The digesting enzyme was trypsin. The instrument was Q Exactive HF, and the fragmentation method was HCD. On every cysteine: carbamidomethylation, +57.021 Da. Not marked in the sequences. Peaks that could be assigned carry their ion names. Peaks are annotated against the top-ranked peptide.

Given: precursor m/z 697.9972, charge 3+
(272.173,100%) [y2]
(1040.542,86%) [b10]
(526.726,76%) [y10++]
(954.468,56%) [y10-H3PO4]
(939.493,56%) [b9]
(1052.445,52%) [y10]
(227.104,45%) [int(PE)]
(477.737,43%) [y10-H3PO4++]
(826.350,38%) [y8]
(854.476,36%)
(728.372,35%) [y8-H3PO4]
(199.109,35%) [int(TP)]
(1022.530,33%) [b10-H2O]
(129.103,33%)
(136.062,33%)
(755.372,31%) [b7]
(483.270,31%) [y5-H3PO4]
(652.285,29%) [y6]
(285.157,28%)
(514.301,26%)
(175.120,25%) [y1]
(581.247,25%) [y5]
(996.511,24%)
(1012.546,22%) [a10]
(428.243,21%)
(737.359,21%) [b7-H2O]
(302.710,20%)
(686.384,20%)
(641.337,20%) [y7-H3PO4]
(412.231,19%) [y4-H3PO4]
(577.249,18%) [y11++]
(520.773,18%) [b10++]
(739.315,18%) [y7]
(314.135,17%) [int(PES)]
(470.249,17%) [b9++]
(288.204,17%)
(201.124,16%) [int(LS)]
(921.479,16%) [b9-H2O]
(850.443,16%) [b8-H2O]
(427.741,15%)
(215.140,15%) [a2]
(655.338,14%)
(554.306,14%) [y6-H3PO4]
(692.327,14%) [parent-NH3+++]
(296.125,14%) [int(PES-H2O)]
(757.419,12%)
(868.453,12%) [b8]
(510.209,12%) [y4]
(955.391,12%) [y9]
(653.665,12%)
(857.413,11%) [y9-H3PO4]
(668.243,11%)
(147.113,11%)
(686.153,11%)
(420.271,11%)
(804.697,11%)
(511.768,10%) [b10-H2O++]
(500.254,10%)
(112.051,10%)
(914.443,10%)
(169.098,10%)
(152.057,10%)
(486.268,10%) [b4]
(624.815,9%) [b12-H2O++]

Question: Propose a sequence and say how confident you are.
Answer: ELSRPGDLATPESSAAAS(+79.97)PR
Estimated probability: 99%
Other possibilities: nothing close

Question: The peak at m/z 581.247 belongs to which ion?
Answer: m/z 581.247 is assigned as y5, that is, the last 5 residues (AASPR), charge 1+.

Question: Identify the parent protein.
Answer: Spermatogenesis-associated protein 2-like protein (SPATA2L, Q8IUW3), residues 315 to 334.